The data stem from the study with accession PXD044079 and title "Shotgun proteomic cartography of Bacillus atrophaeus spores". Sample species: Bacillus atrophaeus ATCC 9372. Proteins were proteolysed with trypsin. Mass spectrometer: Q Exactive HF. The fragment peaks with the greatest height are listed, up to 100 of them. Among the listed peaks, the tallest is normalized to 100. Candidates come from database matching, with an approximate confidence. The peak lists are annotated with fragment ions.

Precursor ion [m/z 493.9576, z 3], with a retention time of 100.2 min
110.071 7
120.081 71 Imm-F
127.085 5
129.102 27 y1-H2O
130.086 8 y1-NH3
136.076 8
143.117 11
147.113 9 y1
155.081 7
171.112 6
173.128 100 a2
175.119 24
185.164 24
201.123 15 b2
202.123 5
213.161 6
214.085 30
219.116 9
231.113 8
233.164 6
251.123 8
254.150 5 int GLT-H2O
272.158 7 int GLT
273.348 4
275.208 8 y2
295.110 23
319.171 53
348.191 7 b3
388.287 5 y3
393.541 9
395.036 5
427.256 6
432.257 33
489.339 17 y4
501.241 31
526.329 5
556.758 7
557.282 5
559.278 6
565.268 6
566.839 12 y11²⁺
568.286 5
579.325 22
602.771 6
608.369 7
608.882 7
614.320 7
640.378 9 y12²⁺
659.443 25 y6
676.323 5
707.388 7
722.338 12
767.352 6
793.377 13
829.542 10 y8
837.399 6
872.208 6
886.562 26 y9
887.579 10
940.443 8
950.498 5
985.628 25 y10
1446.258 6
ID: SLFM[Oxidation]VGGIGLTLKK, probability 99%
Modified residues: oxidation on M4; Calculated monoisotopic mass: 1478.8531 Da; Mass error: -1.4 ppm; Matched intensity: 44%; Backbone bonds with an ion: 10 of 13; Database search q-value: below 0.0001; Protein: NAD-disulfide oxidoreductase (BATR1942_13880, A0ABM5M0M1); Protein positions: 388-401; Species: Bacillus atrophaeus; Observed mass: 1478.851 Da